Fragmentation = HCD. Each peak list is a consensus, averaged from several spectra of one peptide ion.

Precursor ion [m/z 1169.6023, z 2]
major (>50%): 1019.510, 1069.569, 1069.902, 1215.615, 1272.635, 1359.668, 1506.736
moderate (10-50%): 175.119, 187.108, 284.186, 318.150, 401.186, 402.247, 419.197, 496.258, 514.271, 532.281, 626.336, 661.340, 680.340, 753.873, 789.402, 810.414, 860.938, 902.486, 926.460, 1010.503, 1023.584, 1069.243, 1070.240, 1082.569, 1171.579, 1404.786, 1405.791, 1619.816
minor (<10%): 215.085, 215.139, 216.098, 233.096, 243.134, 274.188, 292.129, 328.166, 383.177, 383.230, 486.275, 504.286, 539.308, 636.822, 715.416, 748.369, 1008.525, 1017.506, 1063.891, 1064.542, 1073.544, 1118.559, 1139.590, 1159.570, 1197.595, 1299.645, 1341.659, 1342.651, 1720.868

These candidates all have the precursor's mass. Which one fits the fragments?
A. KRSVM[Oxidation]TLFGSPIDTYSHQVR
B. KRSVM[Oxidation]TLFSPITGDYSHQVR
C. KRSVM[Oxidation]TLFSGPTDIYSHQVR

Select C (KRSVM[Oxidation]TLFSGPTDIYSHQVR). b and y ion matches: 17 for A, 17 for B and 20 for C.

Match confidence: confident, 99%
Fragment annotation:
1359.668: y12
1272.635: y11
1506.736: y13
1215.615: y10
789.402: y6
902.486: y7
175.119: y1
1619.816: y14
753.873: y13^2+
860.938: y15^2+
626.336: y5
187.108: int(SV)
680.340: y12^2+
402.247: y3
810.414: y14^2+
539.308: y4
1720.868: y15
1017.506: y8
215.139: int(TL)
1342.651: y12-NH3
1073.544: b19-H2O^2+
636.822: y11^2+
274.188: y2
1197.595: y10-H2O
1341.659: y12-H2O
292.129: int(FSG)
1118.559: y9